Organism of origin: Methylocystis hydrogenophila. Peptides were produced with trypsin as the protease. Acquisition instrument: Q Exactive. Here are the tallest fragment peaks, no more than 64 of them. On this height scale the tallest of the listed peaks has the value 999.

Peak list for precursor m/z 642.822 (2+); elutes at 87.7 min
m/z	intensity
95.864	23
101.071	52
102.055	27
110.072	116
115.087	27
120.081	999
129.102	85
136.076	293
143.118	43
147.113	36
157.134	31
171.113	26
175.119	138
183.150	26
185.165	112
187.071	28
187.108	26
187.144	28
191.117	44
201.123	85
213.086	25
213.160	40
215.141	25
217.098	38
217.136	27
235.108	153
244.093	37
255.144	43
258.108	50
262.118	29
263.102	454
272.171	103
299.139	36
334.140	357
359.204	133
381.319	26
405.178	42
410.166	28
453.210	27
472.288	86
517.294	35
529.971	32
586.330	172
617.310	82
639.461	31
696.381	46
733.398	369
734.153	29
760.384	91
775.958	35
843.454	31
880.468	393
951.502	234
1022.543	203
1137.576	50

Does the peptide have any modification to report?
No, there is none to report.

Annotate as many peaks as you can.
- 120.081: imm F
- 175.119: y1+
- 187.071: DA internal
- 201.123: IS internal
- 235.108: a2+
- 255.144: y2-NH3+
- 258.108: DAA internal
- 262.118: FN internal
- 263.102: b2+
- 272.171: y2+
- 334.140: b3+
- 359.204: y3+
- 405.178: b4+
- 472.288: y4+
- 586.330: y5+
- 733.398: y6+
- 880.468: y7+
- 951.502: y8+
- 1022.543: y9+
- 1137.576: y10+

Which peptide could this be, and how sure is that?
FDAAFFNISPR - 99%